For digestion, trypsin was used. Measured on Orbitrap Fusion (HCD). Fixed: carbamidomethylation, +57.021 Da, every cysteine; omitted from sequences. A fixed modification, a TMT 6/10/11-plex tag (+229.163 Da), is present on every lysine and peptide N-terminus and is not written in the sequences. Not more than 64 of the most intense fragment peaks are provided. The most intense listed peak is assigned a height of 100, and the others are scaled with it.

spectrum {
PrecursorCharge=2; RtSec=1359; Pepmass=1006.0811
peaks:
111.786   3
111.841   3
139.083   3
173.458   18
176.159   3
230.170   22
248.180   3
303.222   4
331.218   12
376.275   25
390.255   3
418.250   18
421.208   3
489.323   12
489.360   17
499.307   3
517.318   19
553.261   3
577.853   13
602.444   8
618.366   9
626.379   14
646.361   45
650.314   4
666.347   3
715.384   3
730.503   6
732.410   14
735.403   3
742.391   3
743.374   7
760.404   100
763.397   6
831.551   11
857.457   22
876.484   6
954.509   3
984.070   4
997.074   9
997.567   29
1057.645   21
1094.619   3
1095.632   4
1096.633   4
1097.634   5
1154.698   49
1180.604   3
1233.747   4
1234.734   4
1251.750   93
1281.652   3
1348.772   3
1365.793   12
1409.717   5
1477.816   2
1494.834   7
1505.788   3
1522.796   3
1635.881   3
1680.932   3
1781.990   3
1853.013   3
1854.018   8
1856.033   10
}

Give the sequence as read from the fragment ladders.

Charge 2+ and m/z 1006.0811 put the neutral mass of the precursor at 2010.148 Da.

y-ion series, C-terminus onward, starting at 19.018 (water plus a proton):
y1 376.275: +357.257 = K(+229.16)
y2 489.360: +113.085 = L/I
y3 602.444: +113.084 = L/I
y4 730.503: +128.059 = Q
y5 831.551: +101.048 = T
y7 1057.645: +226.094 = a gap that fits E + P (order open)
y8 1154.698: +97.053 = P
y9 1251.750: +97.052 = P
y10 1365.793: +114.043 = N
y11 1494.834: +129.041 = E
y 1680.932: +186.098 = a gap that fits W, or S + V (order open)
Step from the last y ion to MH+: 330.22 = T with the terminal +229.16

The b-ion series, read from the N-terminus, with a start of 1.007 (one proton):
b1 331.218: +330.211 = T with the terminal +229.16
b2 418.250: +87.032 = S
b3 517.318: +99.068 = V
b4 646.361: +129.043 = E
b5 760.404: +114.043 = N
b6 857.457: +97.053 = P
b7 954.509: +97.052 = P
b9 1180.604: +226.095 = a gap that fits E + P (order open)
b10 1281.652: +101.048 = T
b11 1409.717: +128.065 = Q
b12 1522.796: +113.079 = L/I
b13 1635.881: +113.085 = L/I
MH+ less water exceeds the last b ion by 357.26, corresponding to K(+229.16)

Sequence with mass gaps: TSVENPP{226.095}TQLLK. Any L could be I.

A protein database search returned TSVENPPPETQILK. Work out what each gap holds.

226.095 = PE (calculated 226.095)
Whole peptide: calculated 2010.140 Da, measured 2010.148.

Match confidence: secure
Fragment annotation:
376.28 y1
489.36 y2
602.44 y3
730.50 y4
831.55 y5
1057.65 y7
1154.70 y8
577.85 y8++
1251.75 y9
626.38 y9++
1365.79 y10
1494.83 y11
1680.93 y13
331.22 b1
418.25 b2
517.32 b3
646.36 b4
760.40 b5
857.46 b6
954.51 b7
1180.60 b9
1281.65 b10
1409.72 b11
1522.80 b12
1635.88 b13
1233.75 y9-H2O
1234.73 y9-NH3
1348.77 y10-NH3
1477.82 y11-NH3
499.31 b3-H2O
742.39 b5-H2O
743.37 b5-NH3
303.22 a1
390.26 a2
489.32 a3
618.37 a4
732.41 a5
997.07 prec-H2O++
997.57 prec-NH3++
421.21 int. PPPE
553.26 int. PPETQ
650.31 int. PPPETQ
666.35 int. PPETQI
230.17 whole tag